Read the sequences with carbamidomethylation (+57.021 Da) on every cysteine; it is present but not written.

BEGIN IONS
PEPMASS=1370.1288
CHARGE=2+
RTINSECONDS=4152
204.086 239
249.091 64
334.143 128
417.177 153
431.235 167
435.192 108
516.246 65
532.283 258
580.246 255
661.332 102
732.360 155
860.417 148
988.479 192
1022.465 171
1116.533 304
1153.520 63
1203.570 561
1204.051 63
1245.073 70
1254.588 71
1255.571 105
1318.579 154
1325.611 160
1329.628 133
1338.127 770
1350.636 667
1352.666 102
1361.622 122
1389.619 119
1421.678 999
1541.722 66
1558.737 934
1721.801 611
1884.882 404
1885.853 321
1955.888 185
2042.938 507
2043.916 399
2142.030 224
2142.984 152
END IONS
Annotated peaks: 431.235 y4 | 532.283 y5 | 661.332 y6 | 732.360 y7 | 860.417 y8 | 988.479 y9 | 1116.533 y11 | 1203.570 y12 | 1350.636 y13 | 1421.678 y14 | 1558.737 y15 | 1721.801 y16 | 1884.882 y17 | 1955.888 y18 | 2042.938 y19 | 2142.030 y20 | 334.143 b3 | 435.192 b4 | 1318.579 b11 | 1389.619 b12 | 1541.722 y15-NH3 | 417.177 b4-H2O | 580.246 b5-H2O | 1254.588 b11-CH4SO | 1325.611 b12-CH4SO | 1338.127 p-CH4SO++ | 1361.622 p-NH3++ | 249.091 int M[Oxidation]T
Match: SVM[Oxidation]TYVSAYYHAFSGAQQAETAANR - 0.99
Monoisotopic mass: 2738.2395 Da; Precursor error: +1.3 ppm; Intensity explained: 82%; Bond coverage: 18 of 24; Protein: F-actin cross-linking protein (DPMN_090261, A0A9D4KXE1); Species: Dreissena polymorpha; Residues the ladder does not order: S1-M3, G15-A16, A22-R25

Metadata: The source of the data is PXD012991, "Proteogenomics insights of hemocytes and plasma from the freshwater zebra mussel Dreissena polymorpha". The sample material stems from Dreissena polymorpha. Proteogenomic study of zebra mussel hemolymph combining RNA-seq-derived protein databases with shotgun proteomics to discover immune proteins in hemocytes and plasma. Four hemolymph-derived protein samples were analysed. Protease used: trypsin. The instrument was Q Exactive.